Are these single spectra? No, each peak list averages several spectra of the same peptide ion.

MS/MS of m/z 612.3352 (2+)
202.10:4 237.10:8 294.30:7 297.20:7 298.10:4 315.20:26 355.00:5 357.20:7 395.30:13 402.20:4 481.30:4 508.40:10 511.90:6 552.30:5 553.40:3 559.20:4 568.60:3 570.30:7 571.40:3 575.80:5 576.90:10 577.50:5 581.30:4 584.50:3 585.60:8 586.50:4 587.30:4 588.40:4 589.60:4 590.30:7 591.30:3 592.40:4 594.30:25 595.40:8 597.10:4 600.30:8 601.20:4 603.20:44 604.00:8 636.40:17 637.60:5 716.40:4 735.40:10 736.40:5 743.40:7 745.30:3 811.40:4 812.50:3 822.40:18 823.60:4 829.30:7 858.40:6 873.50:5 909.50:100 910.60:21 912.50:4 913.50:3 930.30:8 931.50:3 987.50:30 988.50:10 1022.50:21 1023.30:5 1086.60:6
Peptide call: NSISSVQITFK (99%)
Molecular formula: C54H90N14O18
Theoretical neutral mass: 1222.6558 Da
Share of listed intensity explained: 57%
Bonds covered: 8 of 10
Order not fixed by the main ion series: N1-S2, F10-K11
Assignments:
mz,ion
202.10,b2
294.30,y2
297.20,b3-H2O
315.20,b3
395.30,y3
402.20,b4
508.40,y4
570.30,b6-H2O
588.40,b6
603.20,precursor-H2O^2+
636.40,y5
637.60,y5 13C
716.40,b7
735.40,y6
736.40,y6 13C
811.40,b8-H2O
822.40,y7
823.60,y7 13C
909.50,y8
910.60,y8 13C
912.50,b9-H2O
930.30,b9
1022.50,y9

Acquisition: organism=Schizosaccharomyces pombe. Fragmentation | CID. MS2 resolution: low (0.5 m/z tolerance).